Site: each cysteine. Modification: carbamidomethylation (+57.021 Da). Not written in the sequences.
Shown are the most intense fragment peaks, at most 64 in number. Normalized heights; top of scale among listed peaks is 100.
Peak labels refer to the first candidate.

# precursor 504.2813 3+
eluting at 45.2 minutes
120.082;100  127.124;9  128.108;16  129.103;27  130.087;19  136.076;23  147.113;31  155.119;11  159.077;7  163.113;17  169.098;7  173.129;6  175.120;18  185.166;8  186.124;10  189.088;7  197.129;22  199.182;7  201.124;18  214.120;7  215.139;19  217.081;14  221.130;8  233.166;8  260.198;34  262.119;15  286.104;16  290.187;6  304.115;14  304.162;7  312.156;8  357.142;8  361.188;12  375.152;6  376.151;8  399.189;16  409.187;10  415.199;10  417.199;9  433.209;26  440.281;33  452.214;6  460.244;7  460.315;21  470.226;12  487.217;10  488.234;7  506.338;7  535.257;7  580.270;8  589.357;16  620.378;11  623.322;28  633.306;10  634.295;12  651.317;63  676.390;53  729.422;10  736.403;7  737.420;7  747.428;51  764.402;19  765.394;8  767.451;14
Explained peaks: 147.11 [y1]; 260.20 [y2]; 460.32 [y4]; 589.36 [y5]; 676.39 [y6]; 747.43 [y7]; 155.12 [b1]; 433.21 [b3]; 651.32 [b5]; 764.40 [b6]; 129.10 [y1-H2O]; 130.09 [y1-NH3]; 729.42 [y7-H2O]; 415.20 [b3-H2O]; 487.22 [b4-NH3]; 633.31 [b5-H2O]; 634.30 [b5-NH3]; 127.12 [a1]; 290.19 [a2]; 623.32 [a5]; 736.40 [a6]; 159.08 [internal AS]; 173.13 [internal SL-CO]; 189.09 [internal SE-CO]; 201.12 [internal SL]; 217.08 [internal SE]; 286.10 [internal SES-H2O]; 304.12 [internal SES]; 375.15 [internal ASES]; 417.20 [internal SESL]; 120.08 [Imm-F]; 136.08 [Imm-Y]
Interpretation: (+26)-KYDAFLASESLIK [fairly confident]
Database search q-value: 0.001 | Protein: Large ribosomal subunit protein uL1 (RPL10A, P62906) | Species: Homo sapiens | Neutral mass: 1509.822 Da | Order not shown by the fragments: Y2-D3, A4-F5, S10-L11

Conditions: organism=Homo sapiens. Nuclear extracts of HA-ALKBH5 293T cells immunoprecipitated with anti-HA antibody and protein A/G beads, run briefly into SDS gel, single gel slice excised, digested, analysed on Q Exactive. Recorded for this sample: strain: HEK293T; material: nuclear extract; genotype: overexpression of HA-tagged ALKBH5; treatment: anti-HA affinity purification (bait HA-ALKBH5); medium: DMEM with 10% fetal bovine serum; extract: anti-HA immunoprecipitate, in-gel. Digestion was done with trypsin. Acquired on Q Exactive with HCD.